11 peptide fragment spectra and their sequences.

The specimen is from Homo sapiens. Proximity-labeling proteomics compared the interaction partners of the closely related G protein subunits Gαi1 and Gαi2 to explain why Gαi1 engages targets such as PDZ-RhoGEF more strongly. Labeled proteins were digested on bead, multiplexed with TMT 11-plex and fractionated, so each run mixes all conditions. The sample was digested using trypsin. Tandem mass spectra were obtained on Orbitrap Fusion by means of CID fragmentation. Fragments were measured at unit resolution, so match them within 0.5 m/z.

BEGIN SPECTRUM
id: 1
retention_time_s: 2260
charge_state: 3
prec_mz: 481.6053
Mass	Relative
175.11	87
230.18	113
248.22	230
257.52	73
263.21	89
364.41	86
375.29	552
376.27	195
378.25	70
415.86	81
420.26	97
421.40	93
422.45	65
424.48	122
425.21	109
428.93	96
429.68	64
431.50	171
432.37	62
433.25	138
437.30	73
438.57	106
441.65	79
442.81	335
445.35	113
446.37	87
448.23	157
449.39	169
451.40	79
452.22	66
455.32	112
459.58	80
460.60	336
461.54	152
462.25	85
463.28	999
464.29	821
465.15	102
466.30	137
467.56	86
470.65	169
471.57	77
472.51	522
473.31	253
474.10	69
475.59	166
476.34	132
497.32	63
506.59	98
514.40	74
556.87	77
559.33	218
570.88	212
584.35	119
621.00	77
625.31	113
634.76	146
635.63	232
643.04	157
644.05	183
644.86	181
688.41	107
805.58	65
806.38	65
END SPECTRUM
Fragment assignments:
175.11 y_1
378.25 b_4^2
442.81 b_5^2
497.32 b_2-NH3
514.40 b_2
559.33 y_4
570.88 b_7^2
625.31 b_3-NH3
634.76 b_8^2
688.41 y_5
Sequence: [+229.1629]-RQQLEQQQR
Est. probability: 98%
Calculated monoisotopic mass: 1441.7953 Da
Error: -0.8 ppm
Source protein: TRAF2 and NCK-interacting protein kinase (TNIK, Q9UKE5)

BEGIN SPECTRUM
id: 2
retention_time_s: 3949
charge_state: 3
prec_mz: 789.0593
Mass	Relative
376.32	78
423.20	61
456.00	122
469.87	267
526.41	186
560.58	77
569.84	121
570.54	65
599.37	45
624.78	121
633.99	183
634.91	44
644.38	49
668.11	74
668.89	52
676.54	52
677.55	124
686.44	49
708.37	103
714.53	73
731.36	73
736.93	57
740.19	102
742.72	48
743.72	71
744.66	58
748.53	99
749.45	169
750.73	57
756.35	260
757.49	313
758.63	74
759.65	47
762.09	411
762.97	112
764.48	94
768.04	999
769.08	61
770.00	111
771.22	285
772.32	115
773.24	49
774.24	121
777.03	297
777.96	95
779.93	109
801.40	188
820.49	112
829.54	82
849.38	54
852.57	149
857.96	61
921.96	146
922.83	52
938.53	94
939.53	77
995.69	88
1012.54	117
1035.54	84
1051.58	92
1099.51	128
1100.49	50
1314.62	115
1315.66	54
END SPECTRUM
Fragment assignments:
376.32 y_1
469.87 b_6^2
526.41 b_7^2
569.84 b_8^2
599.37 b_3
633.99 b_9^2
677.55 b_10^2
686.44 b_4
708.37 y_4
714.53 y_11^2
748.53 b_11-H2O^2
757.49 b_11^2
777.03 b_12-H2O^2
801.40 b_5
820.49 b_13-H2O^2
829.54 b_13^2
852.57 y_6
857.96 b_14^2
921.96 b_15^2
938.53 b_6
995.69 b_16^2 or y_16-H2O^2
1012.54 y_7
1051.58 b_7
1099.51 y_8
1100.49 y_8 13C
1314.62 y_10
1315.66 y_10 13C
Sequence: [+229.1629]-QQISDHISQSC[+57.0215]GSGQM[+15.9949]K[+229.1629]
Est. probability: 99%
Calculated monoisotopic mass: 2364.1568 Da
Error: -0.3 ppm
Source protein: Interleukin-6 receptor subunit beta (IL6ST, P40189)

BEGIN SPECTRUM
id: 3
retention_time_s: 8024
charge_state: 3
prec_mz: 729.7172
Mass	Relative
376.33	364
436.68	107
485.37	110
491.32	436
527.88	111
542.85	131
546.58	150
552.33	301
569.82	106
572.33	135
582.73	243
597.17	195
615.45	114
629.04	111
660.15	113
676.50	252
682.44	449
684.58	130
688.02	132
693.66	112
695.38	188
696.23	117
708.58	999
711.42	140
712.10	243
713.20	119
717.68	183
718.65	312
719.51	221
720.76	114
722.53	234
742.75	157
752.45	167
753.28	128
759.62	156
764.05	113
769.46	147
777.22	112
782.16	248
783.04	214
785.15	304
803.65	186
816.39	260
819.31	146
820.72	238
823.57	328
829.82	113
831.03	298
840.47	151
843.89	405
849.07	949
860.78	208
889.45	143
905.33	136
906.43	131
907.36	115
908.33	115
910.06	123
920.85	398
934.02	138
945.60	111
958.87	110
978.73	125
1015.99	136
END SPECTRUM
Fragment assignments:
376.33 y_1
491.32 y_2
542.85 y_7^2
552.33 b_7^2
676.50 y_4
823.57 y_5
849.07 b_12^2
Sequence: [+229.1629]-ILLNC[+57.0215]PYC[+57.0215]TFNADK[+229.1629]
Est. probability: 90%
Calculated monoisotopic mass: 2186.1270 Da
Error: +1.3 ppm
Source protein: Activity-dependent neuroprotector homeobox protein (ADNP, Q9H2P0)

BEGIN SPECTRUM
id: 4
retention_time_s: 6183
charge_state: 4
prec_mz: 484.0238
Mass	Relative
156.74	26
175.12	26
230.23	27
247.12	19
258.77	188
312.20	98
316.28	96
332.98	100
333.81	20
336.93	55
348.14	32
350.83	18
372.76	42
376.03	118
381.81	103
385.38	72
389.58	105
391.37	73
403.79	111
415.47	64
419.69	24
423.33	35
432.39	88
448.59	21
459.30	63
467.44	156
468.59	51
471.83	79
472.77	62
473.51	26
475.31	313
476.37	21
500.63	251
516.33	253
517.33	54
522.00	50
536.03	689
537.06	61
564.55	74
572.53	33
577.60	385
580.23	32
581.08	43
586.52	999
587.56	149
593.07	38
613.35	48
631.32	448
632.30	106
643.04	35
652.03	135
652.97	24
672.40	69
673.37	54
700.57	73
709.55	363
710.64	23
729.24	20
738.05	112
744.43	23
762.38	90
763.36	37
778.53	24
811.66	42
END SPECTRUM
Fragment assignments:
175.12 y_1
258.77 y_4^2
312.20 y_2
316.28 y_5^2
381.81 y_6^2
432.39 y_7^2
459.30 y_3
500.63 b_5^2
516.33 y_4
517.33 y_4 13C
536.03 b_6^2
577.60 b_7-H2O^2
586.52 b_7^2
613.35 y_5-H2O
631.32 y_5
632.30 y_5 13C
652.03 b_8^2
700.57 b_2
709.55 b_9^2
738.05 b_10^2
762.38 y_6
763.36 y_6 13C
Sequence: [+229.1629]-LK[+229.1629]ELGATMDGFHR
Est. probability: 99%
Calculated monoisotopic mass: 1932.0657 Da
Error: +0.2 ppm
Source protein: WASH complex subunit 5 (WASHC5, Q12768)

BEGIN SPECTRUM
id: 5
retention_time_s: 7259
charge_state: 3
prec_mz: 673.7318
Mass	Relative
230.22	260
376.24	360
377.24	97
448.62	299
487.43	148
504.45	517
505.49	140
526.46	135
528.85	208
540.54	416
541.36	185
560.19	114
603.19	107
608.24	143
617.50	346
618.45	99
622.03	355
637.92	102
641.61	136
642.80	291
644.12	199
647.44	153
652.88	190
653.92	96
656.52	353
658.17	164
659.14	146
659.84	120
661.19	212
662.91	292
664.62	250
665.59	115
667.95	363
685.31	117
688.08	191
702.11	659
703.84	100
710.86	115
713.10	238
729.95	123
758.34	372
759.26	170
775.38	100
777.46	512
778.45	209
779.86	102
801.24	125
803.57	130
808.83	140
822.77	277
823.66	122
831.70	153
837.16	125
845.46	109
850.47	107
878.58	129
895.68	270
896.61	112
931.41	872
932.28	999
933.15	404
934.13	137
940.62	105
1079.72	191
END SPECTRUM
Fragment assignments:
376.24 y_1
377.24 y_1 13C
448.62 b_6^2
487.43 y_2-NH3
504.45 y_2
505.49 y_2 13C
540.54 b_8^2
617.50 y_3
618.45 y_3 13C
622.03 b_9^2
667.95 parent-H2O^3
702.11 b_10^2
758.34 b_11^2
777.46 y_4
778.45 y_4 13C
822.77 b_12^2
895.68 b_6
896.61 b_6 13C
940.62 y_5
1079.72 b_8
Sequence: [+229.1629]-AVRPLELAYC[+57.0215]LQK[+229.1629]
Est. probability: 99%
Calculated monoisotopic mass: 2018.1752 Da
Error: -0.8 ppm
Source protein: Ubl carboxyl-terminal hydrolase 18 (USP18, Q9UMW8)

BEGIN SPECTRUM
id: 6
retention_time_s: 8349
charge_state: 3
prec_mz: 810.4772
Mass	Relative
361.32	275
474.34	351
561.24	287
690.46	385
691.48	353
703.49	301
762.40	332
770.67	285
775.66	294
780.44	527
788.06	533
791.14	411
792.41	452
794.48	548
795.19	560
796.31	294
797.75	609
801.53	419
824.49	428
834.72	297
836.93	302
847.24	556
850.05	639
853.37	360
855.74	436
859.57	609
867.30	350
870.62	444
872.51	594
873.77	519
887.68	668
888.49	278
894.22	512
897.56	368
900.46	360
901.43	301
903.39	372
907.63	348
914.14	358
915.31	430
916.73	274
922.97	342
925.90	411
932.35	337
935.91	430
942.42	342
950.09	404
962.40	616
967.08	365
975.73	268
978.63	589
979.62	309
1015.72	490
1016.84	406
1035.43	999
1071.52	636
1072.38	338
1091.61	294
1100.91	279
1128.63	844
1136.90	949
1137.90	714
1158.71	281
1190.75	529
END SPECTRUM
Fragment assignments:
361.32 b_1
474.34 b_2
561.24 b_3
690.46 b_4
762.40 y_6
834.72 b_14^2
870.62 y_16^2
900.46 b_6
978.63 y_18^2
1035.43 y_19^2
1071.52 b_18^2
1128.63 b_19^2
1158.71 y_10-NH3
Sequence: [+229.1629]-MLSELPALGISGIRPTYILR
Est. probability: 90%
Calculated monoisotopic mass: 2428.4079 Da
Error: +0.8 ppm
Source protein: Ribosomal biogenesis protein LAS1L (LAS1L, Q9Y4W2)

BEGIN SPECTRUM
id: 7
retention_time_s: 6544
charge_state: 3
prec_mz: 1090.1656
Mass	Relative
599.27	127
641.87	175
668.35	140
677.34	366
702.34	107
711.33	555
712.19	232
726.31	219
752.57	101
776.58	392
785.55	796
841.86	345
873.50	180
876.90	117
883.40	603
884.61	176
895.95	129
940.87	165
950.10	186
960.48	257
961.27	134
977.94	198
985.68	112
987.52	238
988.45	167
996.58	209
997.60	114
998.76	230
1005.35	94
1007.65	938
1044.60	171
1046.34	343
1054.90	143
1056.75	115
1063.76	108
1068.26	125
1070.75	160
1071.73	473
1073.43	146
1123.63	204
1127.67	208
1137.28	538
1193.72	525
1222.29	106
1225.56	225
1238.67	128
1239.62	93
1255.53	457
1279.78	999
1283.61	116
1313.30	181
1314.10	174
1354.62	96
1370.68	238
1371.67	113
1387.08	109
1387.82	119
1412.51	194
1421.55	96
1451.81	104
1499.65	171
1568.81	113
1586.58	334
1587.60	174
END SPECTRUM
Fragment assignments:
641.87 b_10^2
677.34 b_11^2
711.33 y_6
712.19 y_6 13C
785.55 b_13^2
841.86 b_14^2
873.50 b_6
883.40 y_8
987.52 b_7
988.45 b_7 13C
996.58 y_9
997.60 y_9 13C
1007.65 b_17^2
1071.73 b_18^2
1127.67 y_10
1137.28 b_19^2
1193.72 b_20^2
1222.29 b_21^2
1225.56 b_9
1255.53 y_11
1279.78 b_22^2
1283.61 y_24^2
1370.68 y_12
1371.67 y_12 13C
1387.08 b_24^2
1499.65 y_13
1586.58 y_14
1587.60 y_14 13C
Sequence: [+229.1629]-TDEQGLNTHGASEISEDQMLGDSQSFSR
Est. probability: 99%
Calculated monoisotopic mass: 3267.4789 Da
Error: -1.2 ppm
Source protein: Histamine H1 receptor (HRH1, P35367)

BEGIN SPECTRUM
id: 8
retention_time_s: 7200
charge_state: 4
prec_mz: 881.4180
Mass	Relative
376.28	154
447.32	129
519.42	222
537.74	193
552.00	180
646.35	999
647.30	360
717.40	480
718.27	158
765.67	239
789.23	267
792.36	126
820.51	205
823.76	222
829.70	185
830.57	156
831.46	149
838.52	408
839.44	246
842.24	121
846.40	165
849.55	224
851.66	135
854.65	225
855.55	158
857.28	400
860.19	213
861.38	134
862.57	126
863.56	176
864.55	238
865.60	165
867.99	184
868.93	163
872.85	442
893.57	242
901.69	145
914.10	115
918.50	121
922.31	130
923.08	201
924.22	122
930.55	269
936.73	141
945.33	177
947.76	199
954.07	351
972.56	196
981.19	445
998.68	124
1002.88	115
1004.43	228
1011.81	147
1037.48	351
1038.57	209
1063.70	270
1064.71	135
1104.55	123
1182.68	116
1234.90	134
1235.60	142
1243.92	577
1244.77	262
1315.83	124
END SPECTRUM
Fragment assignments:
519.42 b_3 or b_8^2
646.35 y_6
647.30 y_6 13C
717.40 y_7
718.27 y_7 13C
792.36 b_5
838.52 b_14^2
893.57 b_6
918.50 y_9
981.19 b_17^2
1002.88 y_20^2
1037.48 b_8
1038.57 b_8 13C
1243.92 y_24^2
1315.83 y_26^2
Sequence: [+229.1629]-SAMC[+57.0215]LTGSPQEQGVSVVSEEGLENSAPESASR
Est. probability: 90%
Calculated monoisotopic mass: 3521.6453 Da
Error: -0.7 ppm
Source protein: Zinc finger protein 318 (ZNF318, Q5VUA4)

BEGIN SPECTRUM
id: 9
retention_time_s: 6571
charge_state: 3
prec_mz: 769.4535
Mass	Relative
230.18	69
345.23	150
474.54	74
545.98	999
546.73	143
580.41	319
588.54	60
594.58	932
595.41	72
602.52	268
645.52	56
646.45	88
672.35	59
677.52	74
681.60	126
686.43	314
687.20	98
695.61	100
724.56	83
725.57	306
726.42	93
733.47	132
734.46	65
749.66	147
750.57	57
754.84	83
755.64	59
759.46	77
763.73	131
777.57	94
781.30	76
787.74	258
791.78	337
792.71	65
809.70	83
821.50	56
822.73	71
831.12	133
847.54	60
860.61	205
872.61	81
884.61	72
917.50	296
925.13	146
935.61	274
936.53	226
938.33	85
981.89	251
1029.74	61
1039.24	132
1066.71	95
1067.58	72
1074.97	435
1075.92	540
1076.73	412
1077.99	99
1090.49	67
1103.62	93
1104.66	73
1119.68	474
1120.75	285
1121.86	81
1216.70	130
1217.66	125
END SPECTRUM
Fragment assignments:
345.23 y_3 or b_1
594.58 b_7^2
646.45 b_4
677.52 b_9-H2O^2
686.43 b_9^2
725.57 y_7
726.42 y_7 13C
733.47 b_5
734.46 b_5 13C
763.73 parent-H2O^3
787.74 y_13^2
791.78 b_11^2
821.50 y_8-NH3
831.12 y_14^2 or b_12-H2O^2
872.61 y_15-H2O^2
925.13 y_16^2
935.61 y_9
981.89 y_17^2 or b_15^2
1066.71 b_17^2
1119.68 y_11
1120.75 y_11 13C
Sequence: [+229.1629]-DLSTSPK[+229.1629]PSPIPSPVLGR
Est. probability: 98%
Calculated monoisotopic mass: 2305.3411 Da
Error: -1.1 ppm
Source protein: EH domain-binding protein 1 (EHBP1, Q8NDI1)

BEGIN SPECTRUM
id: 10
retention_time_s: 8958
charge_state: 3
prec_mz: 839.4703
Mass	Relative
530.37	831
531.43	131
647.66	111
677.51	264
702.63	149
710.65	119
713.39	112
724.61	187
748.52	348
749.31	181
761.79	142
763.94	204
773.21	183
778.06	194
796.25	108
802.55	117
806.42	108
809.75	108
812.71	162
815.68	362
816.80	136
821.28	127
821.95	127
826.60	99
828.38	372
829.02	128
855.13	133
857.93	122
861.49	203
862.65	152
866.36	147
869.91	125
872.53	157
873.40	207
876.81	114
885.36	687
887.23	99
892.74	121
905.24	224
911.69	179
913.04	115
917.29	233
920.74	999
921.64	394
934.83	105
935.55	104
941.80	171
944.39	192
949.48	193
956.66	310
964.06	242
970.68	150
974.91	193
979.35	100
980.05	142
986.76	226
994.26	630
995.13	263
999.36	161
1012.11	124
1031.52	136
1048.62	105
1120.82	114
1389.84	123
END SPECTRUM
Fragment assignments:
530.37 y_3
531.43 y_3 13C
677.51 y_4 or y_10^2
748.52 y_5
763.94 b_11^2
806.42 b_5
828.38 b_12^2
861.49 y_6
885.36 b_13^2
911.69 b_14-H2O^2
920.74 b_14^2
994.26 b_15^2
1048.62 b_7
1389.84 b_10
Sequence: [+229.1629]-FGVIC[+57.0215]LEDLIHEIAFPGK[+229.1629]
Est. probability: 99%
Calculated monoisotopic mass: 2515.3914 Da
Error: -0.9 ppm
Source protein: Ribosomal protein uL30-like (RPL7L1, Q6DKI1)

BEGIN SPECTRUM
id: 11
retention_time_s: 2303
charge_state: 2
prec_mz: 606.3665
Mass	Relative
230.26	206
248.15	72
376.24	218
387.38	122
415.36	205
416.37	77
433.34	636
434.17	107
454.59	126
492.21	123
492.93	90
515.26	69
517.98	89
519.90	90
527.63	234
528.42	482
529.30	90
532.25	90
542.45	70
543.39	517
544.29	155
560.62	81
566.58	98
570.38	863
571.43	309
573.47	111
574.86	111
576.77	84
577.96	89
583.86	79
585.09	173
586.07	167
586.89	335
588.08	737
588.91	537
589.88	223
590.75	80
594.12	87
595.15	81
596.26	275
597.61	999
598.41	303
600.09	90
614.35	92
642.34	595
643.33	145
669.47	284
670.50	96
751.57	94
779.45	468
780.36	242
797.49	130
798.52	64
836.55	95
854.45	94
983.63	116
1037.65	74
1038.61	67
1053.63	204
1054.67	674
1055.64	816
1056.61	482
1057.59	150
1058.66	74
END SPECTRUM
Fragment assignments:
376.24 y_1
387.38 a_2
415.36 b_2 or y_2-H2O
433.34 y_2
434.17 y_2 13C
515.26 a_3
543.39 b_3
544.29 b_3 13C
570.38 y_3
571.43 y_3 13C
597.61 parent-H2O^2
642.34 b_4
643.33 b_4 13C
669.47 y_4
670.50 y_4 13C
779.45 b_5
780.36 b_5 13C
797.49 y_5
798.52 y_5 13C
836.55 b_6
Sequence: [+229.1629]-GQQVHGK[+229.1629]
Est. probability: 98%
Calculated monoisotopic mass: 1210.7188 Da
Error: -0.3 ppm
Source protein: Starch-binding domain-containing protein 1 (STBD1, O95210)